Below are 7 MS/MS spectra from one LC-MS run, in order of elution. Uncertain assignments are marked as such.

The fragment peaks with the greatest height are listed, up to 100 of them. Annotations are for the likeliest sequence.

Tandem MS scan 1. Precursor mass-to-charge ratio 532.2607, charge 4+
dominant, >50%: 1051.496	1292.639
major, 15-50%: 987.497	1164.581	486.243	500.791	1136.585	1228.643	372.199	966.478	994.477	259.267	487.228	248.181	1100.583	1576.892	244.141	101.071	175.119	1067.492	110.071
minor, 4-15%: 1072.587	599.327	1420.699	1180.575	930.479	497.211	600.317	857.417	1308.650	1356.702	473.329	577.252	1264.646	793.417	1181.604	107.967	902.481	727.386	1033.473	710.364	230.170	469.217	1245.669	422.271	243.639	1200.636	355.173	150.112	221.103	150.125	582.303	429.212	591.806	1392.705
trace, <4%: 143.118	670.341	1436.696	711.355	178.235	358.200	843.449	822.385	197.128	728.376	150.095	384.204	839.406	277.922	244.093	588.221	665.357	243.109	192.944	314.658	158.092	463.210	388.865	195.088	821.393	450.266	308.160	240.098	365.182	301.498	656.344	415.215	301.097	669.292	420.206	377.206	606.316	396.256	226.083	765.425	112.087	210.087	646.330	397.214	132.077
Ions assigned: nothing assigned
Proposed sequence: no reliable match

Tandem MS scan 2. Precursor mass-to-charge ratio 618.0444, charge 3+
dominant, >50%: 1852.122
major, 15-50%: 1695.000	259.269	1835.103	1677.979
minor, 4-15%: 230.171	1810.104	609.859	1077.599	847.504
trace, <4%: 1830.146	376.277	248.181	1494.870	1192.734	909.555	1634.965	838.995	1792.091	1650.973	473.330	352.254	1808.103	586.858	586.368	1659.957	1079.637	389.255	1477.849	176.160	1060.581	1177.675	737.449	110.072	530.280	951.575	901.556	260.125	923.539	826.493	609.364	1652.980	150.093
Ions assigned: tag ion at 230.171, y1 at 376.277, y5 at 826.493, y6 at 923.539, y7 at 1079.637, b6 at 1177.675, parent at 1852.122
Proposed sequence: [+229.1629]-K[+229.1629]GERPEVVTK[+229.1629] + a sodium ion in place of a proton (+21.982 Da) (site open)
How sure: 0.40
Alternatives: another sequence or form - 0.60

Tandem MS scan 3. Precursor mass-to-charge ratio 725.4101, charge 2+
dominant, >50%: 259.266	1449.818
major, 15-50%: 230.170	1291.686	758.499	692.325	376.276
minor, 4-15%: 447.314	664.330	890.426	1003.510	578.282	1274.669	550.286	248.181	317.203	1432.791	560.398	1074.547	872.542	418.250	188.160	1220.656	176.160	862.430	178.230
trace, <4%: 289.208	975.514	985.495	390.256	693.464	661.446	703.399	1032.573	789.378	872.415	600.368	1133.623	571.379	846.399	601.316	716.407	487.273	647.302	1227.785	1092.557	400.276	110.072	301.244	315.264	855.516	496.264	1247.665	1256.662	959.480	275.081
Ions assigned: tag ion at 230.170, a1 at 289.208, b1 at 317.203, y1 at 376.276, a2 at 390.256, b2 at 418.250, y2 at 447.314, a3 at 550.286, y3 at 560.398, b3 at 578.282, y4 at 661.446, a4 at 664.330, b4 at 692.325, parent-H2O^2+ at 716.407, y5 at 758.499, b5 at 789.378, y6-NH3 at 855.516, a6 at 862.430, b6-H2O at 872.415, y6 at 872.542, b6 at 890.426, a7 at 975.514, b7-H2O at 985.495, b7 at 1003.510, y7 at 1032.573, b8 at 1074.547, y8 at 1133.623, parent at 1449.818
Proposed sequence: [+229.1629]-STC[+57.0215]NPTLAK[+229.1629]
How sure: 0.99
Calculated mass: 1448.8063 Da | Bonds covered: 8 of 8

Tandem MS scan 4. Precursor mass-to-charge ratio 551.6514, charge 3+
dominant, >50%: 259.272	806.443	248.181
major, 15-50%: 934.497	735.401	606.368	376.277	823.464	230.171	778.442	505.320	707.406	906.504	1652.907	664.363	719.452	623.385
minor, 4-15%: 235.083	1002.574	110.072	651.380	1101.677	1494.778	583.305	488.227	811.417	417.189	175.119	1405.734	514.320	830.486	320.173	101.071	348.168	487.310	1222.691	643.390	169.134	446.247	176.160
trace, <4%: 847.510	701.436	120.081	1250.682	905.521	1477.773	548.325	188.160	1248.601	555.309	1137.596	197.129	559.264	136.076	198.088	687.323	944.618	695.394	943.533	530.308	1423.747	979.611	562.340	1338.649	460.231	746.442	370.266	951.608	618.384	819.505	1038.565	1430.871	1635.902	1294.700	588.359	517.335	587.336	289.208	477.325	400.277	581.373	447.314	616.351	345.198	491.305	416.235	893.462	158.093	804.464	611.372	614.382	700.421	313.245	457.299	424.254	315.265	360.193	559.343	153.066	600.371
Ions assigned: immonium Q at 101.071, immonium H at 110.072, tag ion at 230.171, y1 at 376.277, y5^2+ at 424.254, y2-H2O at 487.310, y2 at 505.320, y3-H2O at 588.359, y3 at 606.368, b4 at 664.363, y4-H2O at 701.436, a5 at 707.406, y4 at 719.452, b5 at 735.401, a6 at 778.442, b6 at 806.443, y5-NH3 at 830.486, y5 at 847.510, a7 at 906.504, b7 at 934.497
Proposed sequence: [+229.1629]-HN[-17.0265]LSAAQLTEK[+229.1629]
How sure: 0.70
Alternatives: another sequence or form - 0.30

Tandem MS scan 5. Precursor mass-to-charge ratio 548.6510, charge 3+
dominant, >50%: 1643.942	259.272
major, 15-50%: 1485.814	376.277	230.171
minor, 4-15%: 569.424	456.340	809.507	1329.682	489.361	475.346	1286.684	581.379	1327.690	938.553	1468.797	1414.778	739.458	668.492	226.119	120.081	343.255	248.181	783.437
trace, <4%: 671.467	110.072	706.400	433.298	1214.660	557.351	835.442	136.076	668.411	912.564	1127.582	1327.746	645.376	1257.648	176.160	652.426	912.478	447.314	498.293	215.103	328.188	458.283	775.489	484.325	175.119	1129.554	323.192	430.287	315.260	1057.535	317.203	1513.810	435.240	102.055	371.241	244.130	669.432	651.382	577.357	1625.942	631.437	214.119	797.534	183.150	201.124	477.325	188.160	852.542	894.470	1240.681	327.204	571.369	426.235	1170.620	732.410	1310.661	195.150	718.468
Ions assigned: nothing assigned
Proposed sequence: no confident match

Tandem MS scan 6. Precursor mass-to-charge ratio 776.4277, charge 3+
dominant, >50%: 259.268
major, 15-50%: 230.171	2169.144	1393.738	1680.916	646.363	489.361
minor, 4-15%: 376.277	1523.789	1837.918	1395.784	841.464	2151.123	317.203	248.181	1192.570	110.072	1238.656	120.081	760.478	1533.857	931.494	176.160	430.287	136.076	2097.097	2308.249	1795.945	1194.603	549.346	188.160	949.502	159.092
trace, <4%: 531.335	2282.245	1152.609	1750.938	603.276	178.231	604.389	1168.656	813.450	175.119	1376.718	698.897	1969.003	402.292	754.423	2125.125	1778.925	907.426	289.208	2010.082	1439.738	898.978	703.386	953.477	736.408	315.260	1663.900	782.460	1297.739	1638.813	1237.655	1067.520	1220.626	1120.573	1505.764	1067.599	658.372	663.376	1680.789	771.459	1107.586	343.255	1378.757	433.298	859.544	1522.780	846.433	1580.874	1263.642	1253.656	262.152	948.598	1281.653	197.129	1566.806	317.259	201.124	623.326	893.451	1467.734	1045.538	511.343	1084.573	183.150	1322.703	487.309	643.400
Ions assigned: immonium W at 159.092, tag ion at 230.171, a1 at 289.208, b1 at 317.203, y1 at 376.277, a2 at 402.292, b2 at 430.287, y2 at 489.361, b3 at 531.335, y3 at 604.389, y5 at 760.478, y6 at 859.544, y14^2+ at 898.978, y15^2+ at 949.502, y14-H2O at 1778.925
Proposed sequence: [+229.1629]-SLTNGIDNITWVGVDLK[+229.1629] with an aluminium ion in place of three protons (+23.958 Da) (unlocalised)
How sure: 0.40
Alternatives: another sequence or form - 0.60

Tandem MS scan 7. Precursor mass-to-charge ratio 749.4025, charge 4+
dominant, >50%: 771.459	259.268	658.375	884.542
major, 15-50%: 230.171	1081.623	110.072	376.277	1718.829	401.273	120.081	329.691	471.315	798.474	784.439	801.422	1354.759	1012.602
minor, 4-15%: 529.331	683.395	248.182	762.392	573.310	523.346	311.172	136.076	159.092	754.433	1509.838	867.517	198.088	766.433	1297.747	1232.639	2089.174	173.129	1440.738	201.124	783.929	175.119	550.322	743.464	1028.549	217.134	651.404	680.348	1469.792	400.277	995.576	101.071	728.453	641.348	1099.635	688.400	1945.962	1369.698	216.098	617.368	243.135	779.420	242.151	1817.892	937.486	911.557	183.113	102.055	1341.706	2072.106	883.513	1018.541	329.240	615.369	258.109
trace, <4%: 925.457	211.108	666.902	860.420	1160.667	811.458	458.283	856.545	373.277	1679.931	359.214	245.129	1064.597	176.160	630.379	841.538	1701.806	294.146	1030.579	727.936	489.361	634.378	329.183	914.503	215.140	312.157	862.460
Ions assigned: immonium Q at 101.071, immonium E at 102.055, immonium H at 110.072, immonium F at 120.081, immonium Y at 136.076, tag ion at 230.171, b1 at 359.214, y1 at 376.277, b2 at 458.283, y2 at 523.346, b3 at 573.310, y3-NH3 at 634.378, y3 at 651.404, y4 at 798.474, b5 at 801.422, y5 at 911.557, b6 at 914.503, b7 at 1028.549, b9 at 1232.639, a10 at 1341.706, b10 at 1369.698, b11 at 1440.738, b13-NH3 at 1701.806, b13 at 1718.829, b14 at 1817.892, b15 at 1945.962
Proposed sequence: [+229.1629]-EVDLDLNFGHAYDVQHIFQFK[+229.1629] picked at isotope +1
How sure: 0.90
Calculated mass: 2992.5489 Da | Bonds covered: 17 of 20

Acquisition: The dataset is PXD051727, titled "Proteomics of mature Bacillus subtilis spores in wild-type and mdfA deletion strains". The sample was obtained from Bacillus subtilis PY79. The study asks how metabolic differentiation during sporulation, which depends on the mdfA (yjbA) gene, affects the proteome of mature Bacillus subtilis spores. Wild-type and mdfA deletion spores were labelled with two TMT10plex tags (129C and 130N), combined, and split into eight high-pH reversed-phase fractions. Recorded for this sample: strain: PY79; material: mature spores; extract: high pH reversed-phase peptide fraction; fraction: 5. Protease: trypsin. Instrument used: Orbitrap Fusion.